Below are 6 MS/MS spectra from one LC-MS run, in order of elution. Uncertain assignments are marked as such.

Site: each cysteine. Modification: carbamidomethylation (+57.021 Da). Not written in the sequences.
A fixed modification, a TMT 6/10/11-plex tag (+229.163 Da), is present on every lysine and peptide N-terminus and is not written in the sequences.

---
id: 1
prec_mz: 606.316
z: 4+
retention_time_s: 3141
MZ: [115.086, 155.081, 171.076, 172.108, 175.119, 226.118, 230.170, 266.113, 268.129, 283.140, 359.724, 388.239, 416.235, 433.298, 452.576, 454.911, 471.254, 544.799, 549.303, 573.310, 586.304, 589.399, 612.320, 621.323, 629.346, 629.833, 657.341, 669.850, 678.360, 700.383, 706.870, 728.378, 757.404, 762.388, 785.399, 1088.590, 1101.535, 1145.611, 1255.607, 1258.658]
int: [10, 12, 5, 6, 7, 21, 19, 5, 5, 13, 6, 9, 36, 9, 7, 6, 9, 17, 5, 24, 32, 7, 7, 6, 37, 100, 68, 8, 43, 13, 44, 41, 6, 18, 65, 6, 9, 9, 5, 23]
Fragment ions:
y10^2+	629.833
b5	657.341
b7	785.399
y12^2+	706.870
y11^2+	678.360
b6	728.378
a5	629.346
b2	416.235
b4	586.304
y9^2+	573.310
y10	1258.658
PQ internal	226.118
intact tag	230.170
y13-NH3^2+	762.388
y8^2+	544.799
a6	700.383
GPQ internal	283.140
GP internal	155.081
a2	388.239
y9	1145.611
y11-NH3^2+	669.850
y1	175.119
y11^3+	452.576
y3	589.399
y10-NH3^2+	621.323
y8	1088.590
a7	757.404
y4^2+	359.724
GPP(ox) internal	268.129
P(ox)G internal	171.076
Shortlist:
#1 GEP(ox)GAAGPQGPP(ox)GPSGEEGKR (more likely than not, 75%)

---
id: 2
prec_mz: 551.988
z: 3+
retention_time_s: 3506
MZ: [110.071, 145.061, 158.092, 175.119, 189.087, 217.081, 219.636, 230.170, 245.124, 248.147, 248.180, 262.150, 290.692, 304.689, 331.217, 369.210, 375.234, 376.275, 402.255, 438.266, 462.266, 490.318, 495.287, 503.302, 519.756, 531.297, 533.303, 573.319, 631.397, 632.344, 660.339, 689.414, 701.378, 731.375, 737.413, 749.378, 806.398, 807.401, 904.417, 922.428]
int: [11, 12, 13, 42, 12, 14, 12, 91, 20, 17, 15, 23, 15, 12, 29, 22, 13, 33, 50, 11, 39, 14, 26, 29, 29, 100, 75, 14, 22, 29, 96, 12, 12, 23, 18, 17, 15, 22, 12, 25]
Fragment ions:
intact tag	230.170
y1	376.275
b3	495.287
b5^2+	369.210
b5	737.413
b3^2+	248.147
y2	490.318
b9-H2O^2+	573.319
b2^2+	219.636
y4	689.414
b4^2+	304.689
immonium H	110.071
b2	438.266
Shortlist:
#1 AHGLEVQAQNK as its M+1 isotope (almost certain, 99%)
Modified residues: only the fixed ones | Formula: C66[13C]8H123N19[15N]2O21 | Monoisotopic mass: 1651.9411 Da | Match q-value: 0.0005

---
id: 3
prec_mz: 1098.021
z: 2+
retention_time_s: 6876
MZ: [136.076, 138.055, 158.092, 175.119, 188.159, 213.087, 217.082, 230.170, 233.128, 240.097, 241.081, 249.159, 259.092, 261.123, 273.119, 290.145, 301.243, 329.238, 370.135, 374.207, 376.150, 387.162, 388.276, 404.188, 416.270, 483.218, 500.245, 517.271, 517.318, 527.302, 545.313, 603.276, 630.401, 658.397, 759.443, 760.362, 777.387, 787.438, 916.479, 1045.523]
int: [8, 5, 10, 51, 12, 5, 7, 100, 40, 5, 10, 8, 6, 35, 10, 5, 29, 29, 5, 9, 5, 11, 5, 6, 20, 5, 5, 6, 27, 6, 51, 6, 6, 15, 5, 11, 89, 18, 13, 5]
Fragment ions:
intact tag	230.170
y6	777.387
b3	545.313
y1	175.119
PY-CO internal	233.128
PY internal	261.123
b1	329.238
a1	301.243
a3	517.318
b2	416.270
b5	787.438
b4	658.397
b6	916.479
y3-NH3	387.162
y6-NH3	760.362
y2-NH3	273.119
EE-H2O internal	241.081
y1-NH3	158.092
PYL internal	374.207
immonium Y	136.076
SE internal	217.082
a4	630.401
y4	517.271
PYLND internal	603.276
b3-H2O	527.302
EE internal	259.092
y3	404.188
b7	1045.523
DP internal	213.087
y2	290.145
y4-NH3	500.245
a5	759.443
a2	388.276
DPY internal	376.150
Shortlist:
#1 VSEIEEEQEDPYLNDR as its M+1 isotope (almost certain, 99%)
Modified residues: only the fixed ones | Formula: C90[13C]4H145N22[15N]O37 | Monoisotopic mass: 2193.0276 Da | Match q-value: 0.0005

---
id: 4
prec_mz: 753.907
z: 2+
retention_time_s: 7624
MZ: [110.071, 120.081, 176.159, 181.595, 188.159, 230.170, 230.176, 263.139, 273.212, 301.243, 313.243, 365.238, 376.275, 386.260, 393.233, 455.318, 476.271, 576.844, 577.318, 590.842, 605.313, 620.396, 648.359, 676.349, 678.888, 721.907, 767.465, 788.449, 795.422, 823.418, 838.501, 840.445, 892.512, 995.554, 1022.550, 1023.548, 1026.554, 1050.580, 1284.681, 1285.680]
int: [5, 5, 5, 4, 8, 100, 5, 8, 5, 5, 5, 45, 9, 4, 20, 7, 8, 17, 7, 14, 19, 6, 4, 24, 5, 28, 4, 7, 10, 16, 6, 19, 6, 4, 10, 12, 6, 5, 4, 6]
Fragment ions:
intact tag	230.170
a1	365.238
p-CH4SO^2+	721.907
b4-CH4SO	676.349
b1	393.233
b3-CH4SO	605.313
b5-CH4SO	823.418
y2	263.139
b2-CH4SO	476.271
y3	620.396
y5	838.501
immonium F	120.081
y7-CH4SO	1050.580
y4	767.465
Shortlist:
#1 YM(ox)EAFKPF (highly likely, 85%)
Modified residues: oxidation on M2 | Formula: C67[13C]8H109N11[15N]2O17S | Monoisotopic mass: 1505.7994 Da | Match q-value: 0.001 | Peptide ends: one end was not made by the enzyme

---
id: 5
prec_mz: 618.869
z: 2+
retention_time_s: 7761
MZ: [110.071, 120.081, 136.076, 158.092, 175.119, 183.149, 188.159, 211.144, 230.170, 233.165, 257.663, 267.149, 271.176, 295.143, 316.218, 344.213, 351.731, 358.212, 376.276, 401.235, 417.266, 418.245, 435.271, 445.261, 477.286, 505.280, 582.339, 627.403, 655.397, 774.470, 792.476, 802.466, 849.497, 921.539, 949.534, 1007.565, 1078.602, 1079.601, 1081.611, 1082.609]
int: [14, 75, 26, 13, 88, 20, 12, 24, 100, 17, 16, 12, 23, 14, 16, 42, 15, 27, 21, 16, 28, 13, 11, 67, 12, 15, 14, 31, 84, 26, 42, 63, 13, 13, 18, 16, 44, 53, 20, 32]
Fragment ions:
intact tag	230.170
y1	175.119
b4	655.397
immonium F	120.081
b2	445.261
b5	802.466
b1	344.213
y6	792.476
a4	627.403
a2	417.266
PIF internal	358.212
a5	774.470
PI internal	211.144
y2-NH3	271.176
PI-CO internal	183.149
b6	949.534
a1	316.218
PIFF internal	505.280
FF internal	295.143
y4	582.339
a6	921.539
y3-NH3	418.245
y1-NH3	158.092
FF-CO internal	267.149
y3	435.271
Shortlist:
#1 NTPIFFIR (almost certain, 99%)
Modified residues: only the fixed ones | Formula: C57[13C]4H94N13[15N]O13 | Monoisotopic mass: 1235.7229 Da | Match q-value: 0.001 | Peptide ends: one end was not made by the enzyme

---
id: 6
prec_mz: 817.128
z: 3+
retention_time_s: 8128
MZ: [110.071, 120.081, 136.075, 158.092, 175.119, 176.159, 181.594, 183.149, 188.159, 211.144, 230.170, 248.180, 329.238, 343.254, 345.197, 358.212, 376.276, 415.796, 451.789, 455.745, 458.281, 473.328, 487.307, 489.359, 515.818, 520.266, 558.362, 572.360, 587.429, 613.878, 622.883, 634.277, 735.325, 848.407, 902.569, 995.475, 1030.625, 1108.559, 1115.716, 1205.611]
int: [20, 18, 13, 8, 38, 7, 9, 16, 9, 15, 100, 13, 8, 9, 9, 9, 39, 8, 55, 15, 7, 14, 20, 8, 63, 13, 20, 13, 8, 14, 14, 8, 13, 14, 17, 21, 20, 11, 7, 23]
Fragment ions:
intact tag	230.170
b6^2+	515.818
b4^2+	451.789
y1	175.119
y10	1205.611
y8	995.475
b6	1030.625
b5^2+	487.307
immonium F	120.081
b4	902.569
PL-CO internal	183.149
PL internal	211.144
b8^2+	622.883
b8-H2O^2+	613.878
y7	848.407
y6	735.325
b7^2+	572.360
y9	1108.559
PLF internal	358.212
y1-NH3	158.092
b1	587.429
y5	634.277
Shortlist:
#1 KLSDAGITPLFLTSQEDR (almost certain, 99%)
Modified residues: only the fixed ones | Formula: C103[13C]8H183N25[15N]2O34 | Monoisotopic mass: 2448.3630 Da | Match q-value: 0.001 | Peptide ends: one end was not made by the enzyme

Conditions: Species: Sus scrofa domesticus. Sample conditions: material: lung tissue; tmt mix: control and hydrogen sulfide inhalation lung samples; fraction: fraction 4. The protein sample was treated with trypsin for digestion. Setup: Orbitrap Fusion Lumos, HCD.